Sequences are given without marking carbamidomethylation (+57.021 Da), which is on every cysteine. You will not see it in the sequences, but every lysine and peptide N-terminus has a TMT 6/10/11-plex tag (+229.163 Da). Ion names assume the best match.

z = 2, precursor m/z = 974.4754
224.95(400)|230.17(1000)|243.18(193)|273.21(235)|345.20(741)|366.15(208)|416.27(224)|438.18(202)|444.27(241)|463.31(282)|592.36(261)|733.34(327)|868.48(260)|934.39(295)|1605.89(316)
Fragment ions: 463.31 -> y2, 592.36 -> y3, 345.20 -> b1, 444.27 -> b2, 733.34 -> b4, 416.27 -> a2, 230.17 -> intact tag
Top candidate: DVCEAM(+15.99)EYLESK (confidence 90%)
Monoisotopic mass: 1946.9371 Da; Intensity explained: 59%; Backbone bonds with an ion: 5 of 11; Source protein: Tyrosine-protein kinase BTK (BTK, Q06187); Precursor neutral mass: 1946.936 Da; Residues the ladder does not order: C3-E4, A5-L9, S11-K12

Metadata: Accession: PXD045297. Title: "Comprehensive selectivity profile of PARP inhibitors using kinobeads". The sample was obtained from Homo sapiens. Digestion protease: trypsin.